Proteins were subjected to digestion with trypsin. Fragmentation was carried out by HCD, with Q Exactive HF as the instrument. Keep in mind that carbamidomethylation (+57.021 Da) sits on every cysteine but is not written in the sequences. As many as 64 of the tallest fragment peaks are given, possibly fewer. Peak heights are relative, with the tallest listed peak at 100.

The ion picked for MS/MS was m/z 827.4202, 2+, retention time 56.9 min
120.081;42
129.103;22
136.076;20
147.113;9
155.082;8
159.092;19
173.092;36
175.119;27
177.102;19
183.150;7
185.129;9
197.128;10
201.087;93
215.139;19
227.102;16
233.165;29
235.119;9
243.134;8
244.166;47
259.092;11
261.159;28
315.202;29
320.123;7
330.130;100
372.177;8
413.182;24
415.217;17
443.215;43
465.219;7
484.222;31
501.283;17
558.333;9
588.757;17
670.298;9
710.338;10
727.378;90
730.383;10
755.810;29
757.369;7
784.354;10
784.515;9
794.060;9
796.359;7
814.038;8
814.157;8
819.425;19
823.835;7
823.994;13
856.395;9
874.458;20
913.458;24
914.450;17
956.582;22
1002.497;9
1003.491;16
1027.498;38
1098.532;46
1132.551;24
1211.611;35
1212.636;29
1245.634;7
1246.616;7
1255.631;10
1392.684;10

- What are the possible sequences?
  AEEILANWPEWAPK
Match confidence: 99%
Other candidates: -

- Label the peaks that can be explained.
  129.103 = y_1-18 | 147.113 = y_1 | 159.092 = imm(W) | 173.092 = a_2 | 185.129 = int LA | 201.087 = b_2 | 215.139 = int EI-28 | 227.102 = int PE | 243.134 = int EI | 244.166 = y_2 | 259.092 = int EE | 315.202 = y_3 | 330.130 = b_3 | 372.177 = int EEI | 413.182 = int WPE | 415.217 = a_4 | 443.215 = b_4 | 484.222 = int PEWA | 501.283 = y_4 | 727.378 = y_6 | 913.458 = y_7 | 1027.498 = y_8 | 1098.532 = y_9 | 1211.611 = y_10